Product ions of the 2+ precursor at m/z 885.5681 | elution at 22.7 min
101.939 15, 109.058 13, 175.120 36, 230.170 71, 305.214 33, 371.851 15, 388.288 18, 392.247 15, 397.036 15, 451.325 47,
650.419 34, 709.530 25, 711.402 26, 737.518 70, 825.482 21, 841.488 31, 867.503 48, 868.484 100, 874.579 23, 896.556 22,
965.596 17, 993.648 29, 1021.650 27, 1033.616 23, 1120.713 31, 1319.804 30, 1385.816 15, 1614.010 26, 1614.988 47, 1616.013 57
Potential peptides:
1. (tmtpro)-K(tmtpro)HFVAQK(tmtpro)	99%
Molecular formula: C64[13C]21H139N15[15N]6O18
Calculated monoisotopic mass: 1769.1134 Da
Error: +4.7 ppm
Bond coverage: 5 of 6
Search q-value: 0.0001
Neutral mass: 1769.122 Da
Residues the ladder does not order: A5-Q6
Peak labels:
m/z 305.21: tag ion
m/z 451.33: y1+
m/z 650.42: y3+
m/z 709.53: a1+
m/z 737.52: b1+
m/z 874.58: b2+
m/z 896.56: y5+
m/z 993.65: a3+
m/z 1021.65: b3+
m/z 1033.62: y6+
m/z 1120.71: b4+
m/z 1319.80: b6+

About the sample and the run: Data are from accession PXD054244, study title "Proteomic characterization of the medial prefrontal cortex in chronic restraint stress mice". The biological material was derived from Mus musculus. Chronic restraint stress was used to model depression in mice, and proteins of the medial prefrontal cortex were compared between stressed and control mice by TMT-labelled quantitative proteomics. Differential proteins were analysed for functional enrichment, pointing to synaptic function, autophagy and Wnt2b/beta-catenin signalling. Sample conditions: material: medial prefrontal cortex. Digestion of the proteins employed trypsin. Tandem mass spectra were obtained on Orbitrap Fusion Lumos.